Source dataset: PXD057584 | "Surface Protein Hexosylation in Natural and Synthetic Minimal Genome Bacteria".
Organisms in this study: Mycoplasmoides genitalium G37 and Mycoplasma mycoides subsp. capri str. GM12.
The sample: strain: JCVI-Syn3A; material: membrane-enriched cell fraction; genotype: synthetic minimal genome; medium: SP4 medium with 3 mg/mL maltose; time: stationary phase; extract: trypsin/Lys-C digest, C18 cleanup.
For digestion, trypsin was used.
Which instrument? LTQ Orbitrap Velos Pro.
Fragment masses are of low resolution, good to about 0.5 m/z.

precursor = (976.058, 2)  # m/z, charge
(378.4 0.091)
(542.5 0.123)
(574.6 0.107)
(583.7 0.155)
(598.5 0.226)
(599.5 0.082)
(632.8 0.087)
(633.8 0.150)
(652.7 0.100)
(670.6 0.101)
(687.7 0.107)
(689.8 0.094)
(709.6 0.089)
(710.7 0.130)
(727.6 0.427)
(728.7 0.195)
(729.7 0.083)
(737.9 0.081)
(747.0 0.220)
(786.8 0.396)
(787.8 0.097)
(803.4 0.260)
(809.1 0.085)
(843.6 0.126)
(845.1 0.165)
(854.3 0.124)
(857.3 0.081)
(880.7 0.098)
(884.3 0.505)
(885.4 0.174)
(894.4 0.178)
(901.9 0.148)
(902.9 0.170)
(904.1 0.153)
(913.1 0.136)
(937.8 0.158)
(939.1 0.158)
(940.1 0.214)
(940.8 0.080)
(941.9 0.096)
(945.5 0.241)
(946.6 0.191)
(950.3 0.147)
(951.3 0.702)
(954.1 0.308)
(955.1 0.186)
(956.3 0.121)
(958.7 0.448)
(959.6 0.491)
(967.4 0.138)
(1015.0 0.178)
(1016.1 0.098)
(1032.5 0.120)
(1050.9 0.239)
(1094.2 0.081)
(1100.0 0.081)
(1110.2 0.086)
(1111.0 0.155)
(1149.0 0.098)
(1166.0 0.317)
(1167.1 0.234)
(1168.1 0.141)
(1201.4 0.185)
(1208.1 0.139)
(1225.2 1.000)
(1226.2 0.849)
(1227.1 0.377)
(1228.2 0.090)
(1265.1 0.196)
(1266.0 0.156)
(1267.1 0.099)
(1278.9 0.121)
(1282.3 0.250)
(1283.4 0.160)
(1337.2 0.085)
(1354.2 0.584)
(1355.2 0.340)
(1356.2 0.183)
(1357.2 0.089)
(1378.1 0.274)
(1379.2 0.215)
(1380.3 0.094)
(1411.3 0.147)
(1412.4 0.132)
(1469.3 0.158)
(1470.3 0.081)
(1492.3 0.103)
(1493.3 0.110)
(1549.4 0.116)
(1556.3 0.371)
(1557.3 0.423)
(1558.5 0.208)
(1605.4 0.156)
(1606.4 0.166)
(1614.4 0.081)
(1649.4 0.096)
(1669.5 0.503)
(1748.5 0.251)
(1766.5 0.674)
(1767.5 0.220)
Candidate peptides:
1. [Carbamidomethyl]-KPLSDEPILDVINLTVK, less likely
2. K[Carbamidomethyl]PLSDEPILDVINLTVK, less likely
Too few site-determining ions to place the modification firmly.
Precursor neutral mass: 1950.101 Da
Fragment matches (best match):
574.6,y5
598.5,b5
599.5,b5 isotope
687.7,y6
709.6,b6-H2O
710.7,b6-NH3
727.6,b6
728.7,b6 isotope
786.8,y7
787.8,y7 isotope
901.9,y8
937.8,b8
967.4,precursor-H2O^2+
1015.0,y9
1016.1,y9 isotope
1050.9,b9
1149.0,b10-NH3
1166.0,b10
1167.1,b10 isotope
1225.2,y11
1226.2,y11 isotope
1354.2,y12
1355.2,y12 isotope
1378.1,b12
1379.2,b12 isotope
1469.3,y13
1470.3,y13 isotope
1556.3,y14
1557.3,y14 isotope